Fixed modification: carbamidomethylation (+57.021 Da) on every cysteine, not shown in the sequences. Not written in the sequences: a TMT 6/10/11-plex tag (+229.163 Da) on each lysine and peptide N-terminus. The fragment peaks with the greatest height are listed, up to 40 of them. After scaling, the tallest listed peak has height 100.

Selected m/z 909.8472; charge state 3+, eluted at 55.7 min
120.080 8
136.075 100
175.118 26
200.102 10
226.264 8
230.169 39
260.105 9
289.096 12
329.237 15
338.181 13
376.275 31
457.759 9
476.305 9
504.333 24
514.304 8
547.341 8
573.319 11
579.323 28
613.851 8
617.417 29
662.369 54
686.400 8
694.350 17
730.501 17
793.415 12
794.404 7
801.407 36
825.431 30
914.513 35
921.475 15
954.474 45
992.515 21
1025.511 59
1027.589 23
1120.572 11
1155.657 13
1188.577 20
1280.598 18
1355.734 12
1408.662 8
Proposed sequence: TNQIDLLQAEISENQAIIQK, probability 99%
Mods: only the fixed ones
Formula: C113[13C]8H205N29[15N]2O39
Calculated monoisotopic mass: 2726.5220 Da
Precursor error: -0.8 ppm
Explained intensity: 28%
Bond coverage: 10 of 19
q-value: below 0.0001
Protein match: Golgin subfamily B member 1 (GOLGB1, Q14789)
Residues: 1105-1124
Neutral mass: 2726.520 Da
Identified fragments:
ion	m/z
cleaved tag	230.17
y(1)	376.28
y(2)	504.33
b(3)	573.32
y(3)	617.42
b(4)	686.40
y(4)	730.50
b(6)	914.51
b(7)	1027.59
b(8)	1155.66
b(10)	1355.73

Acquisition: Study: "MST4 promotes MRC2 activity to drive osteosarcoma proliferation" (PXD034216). The origin of the sample is Homo sapiens. Enzymatic digestion was performed using trypsin. Mass spectrometer: Orbitrap Fusion. Fragmentation method: HCD.